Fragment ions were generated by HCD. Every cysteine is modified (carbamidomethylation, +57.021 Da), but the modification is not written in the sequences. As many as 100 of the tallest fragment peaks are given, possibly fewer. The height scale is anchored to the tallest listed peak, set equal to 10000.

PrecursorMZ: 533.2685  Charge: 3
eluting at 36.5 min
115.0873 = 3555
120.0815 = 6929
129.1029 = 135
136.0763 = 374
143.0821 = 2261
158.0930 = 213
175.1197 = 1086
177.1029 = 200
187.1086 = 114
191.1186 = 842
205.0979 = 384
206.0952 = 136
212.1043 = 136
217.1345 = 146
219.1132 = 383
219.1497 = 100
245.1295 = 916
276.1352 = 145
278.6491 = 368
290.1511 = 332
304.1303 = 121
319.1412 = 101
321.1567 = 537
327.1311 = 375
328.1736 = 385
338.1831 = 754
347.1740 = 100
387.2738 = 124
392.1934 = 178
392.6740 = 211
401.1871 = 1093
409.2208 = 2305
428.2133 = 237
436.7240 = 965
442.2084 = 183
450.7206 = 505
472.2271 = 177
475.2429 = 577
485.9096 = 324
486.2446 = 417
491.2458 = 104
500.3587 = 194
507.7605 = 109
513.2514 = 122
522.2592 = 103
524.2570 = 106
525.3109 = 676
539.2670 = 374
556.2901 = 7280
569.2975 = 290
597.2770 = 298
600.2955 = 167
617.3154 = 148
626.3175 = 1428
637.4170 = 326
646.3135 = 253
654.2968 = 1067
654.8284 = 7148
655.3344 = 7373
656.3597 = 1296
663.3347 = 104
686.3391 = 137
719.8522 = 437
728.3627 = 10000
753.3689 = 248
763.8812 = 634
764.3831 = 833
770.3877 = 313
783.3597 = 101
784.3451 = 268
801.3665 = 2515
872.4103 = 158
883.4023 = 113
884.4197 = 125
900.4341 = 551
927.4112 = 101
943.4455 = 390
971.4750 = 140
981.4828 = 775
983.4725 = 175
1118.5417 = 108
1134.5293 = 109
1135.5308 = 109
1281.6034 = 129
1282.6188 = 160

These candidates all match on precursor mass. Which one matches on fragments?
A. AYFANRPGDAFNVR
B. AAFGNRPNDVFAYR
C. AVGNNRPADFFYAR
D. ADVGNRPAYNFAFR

Candidate B.

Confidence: confident, 99%
Ion assignments: 115.0873 a2; 120.0815 Imm-F; 136.0763 Imm-Y; 143.0821 b2; 158.0930 y1-17; 175.1197 y1; 177.1029 int. FG-28; 191.1186 int. AF-28; 205.0979 int. FG; 212.1043 int. PN; 219.1132 int. AF; 276.1352 int. AFG; 278.6491 y4^2; 290.1511 b3; 319.1412 int. FGN; 321.1567 y2-17; 327.1311 int. PND; 328.1736 int. GNR; 338.1831 y2; 347.1740 b4; 392.1934 y3-17; 409.2208 y3; 472.2271 b9^2; 475.2429 int. FGNR; 485.9096 y12^3; 486.2446 y12^3 isotope; 491.2458 y8^2; 539.2670 y4-17; 556.2901 y4; 569.2975 y9^2; 600.2955 b6-17; 617.3154 b6; 626.3175 y10^2; 646.3135 y11-17^2; 654.8284 y11^2; 655.3344 y11^2 isotope; 719.8522 y12-17^2; 728.3627 y12^2; 763.8812 y13^2; 764.3831 y13^2 isotope; 770.3877 y6; 943.4455 b9; 981.4828 y8